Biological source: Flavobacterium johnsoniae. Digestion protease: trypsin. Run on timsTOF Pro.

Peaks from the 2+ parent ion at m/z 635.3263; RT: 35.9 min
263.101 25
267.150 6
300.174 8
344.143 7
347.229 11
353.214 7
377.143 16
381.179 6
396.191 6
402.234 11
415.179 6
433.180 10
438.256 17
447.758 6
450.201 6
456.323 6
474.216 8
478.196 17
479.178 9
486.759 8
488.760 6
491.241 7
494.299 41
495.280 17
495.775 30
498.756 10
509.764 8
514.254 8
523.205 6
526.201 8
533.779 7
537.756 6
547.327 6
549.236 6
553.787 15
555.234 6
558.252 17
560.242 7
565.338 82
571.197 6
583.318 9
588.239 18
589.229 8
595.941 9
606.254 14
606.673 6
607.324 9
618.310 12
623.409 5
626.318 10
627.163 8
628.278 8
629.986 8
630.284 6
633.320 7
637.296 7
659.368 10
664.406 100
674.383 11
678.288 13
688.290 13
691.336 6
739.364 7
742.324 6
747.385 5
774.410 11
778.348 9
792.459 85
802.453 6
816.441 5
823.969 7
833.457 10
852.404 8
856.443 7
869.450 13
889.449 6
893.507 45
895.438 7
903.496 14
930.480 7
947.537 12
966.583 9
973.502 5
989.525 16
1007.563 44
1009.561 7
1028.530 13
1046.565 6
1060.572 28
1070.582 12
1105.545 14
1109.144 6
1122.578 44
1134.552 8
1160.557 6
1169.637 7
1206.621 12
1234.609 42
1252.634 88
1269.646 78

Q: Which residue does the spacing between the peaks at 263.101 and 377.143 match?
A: For a gap of 114.042, the match is asparagine (N), with residue mass 114.043.

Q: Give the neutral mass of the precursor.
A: Applying (m/z − 1.00728) × 2 yields 1268.638 Da.

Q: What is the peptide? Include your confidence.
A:
1) FDNTQVAFSLK | confident

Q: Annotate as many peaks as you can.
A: b2 = 263.101 | y3 = 347.229 | b3 = 377.143 | y8-H2O²⁺ = 438.256 | a4 = 450.201 | b4 = 478.196 | y4 = 494.299 | y9-H2O²⁺ = 495.280 | y9-NH3²⁺ = 495.775 | y5-H2O = 547.327 | y5 = 565.338 | b5-H2O = 588.239 | b5-NH3 = 589.229 | b5 = 606.254 | parent-H2O²⁺ = 626.318 | y6 = 664.406 | b6-NH3 = 688.290 | y7 = 792.459 | y8 = 893.507 | y9-H2O = 989.525 | y9 = 1007.563 | b10-H2O = 1105.545 | y10 = 1122.578 | parent = 1269.646

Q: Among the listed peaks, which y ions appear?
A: y3, y4, y5, y6, y7, y8, y9 and y10.

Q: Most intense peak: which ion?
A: Identity of m/z 664.406: y6 - the last 6 residues (VAFSLK), charge 1+.

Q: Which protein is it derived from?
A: L-proline dehydrogenase (SAMN05444388_11539, A0A1M6TKJ6), residues 5 to 15 (other genes whose proteins hold it: 1).

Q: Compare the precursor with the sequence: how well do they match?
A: The m/z calculates to 635.3273, so the error is -1.6 ppm.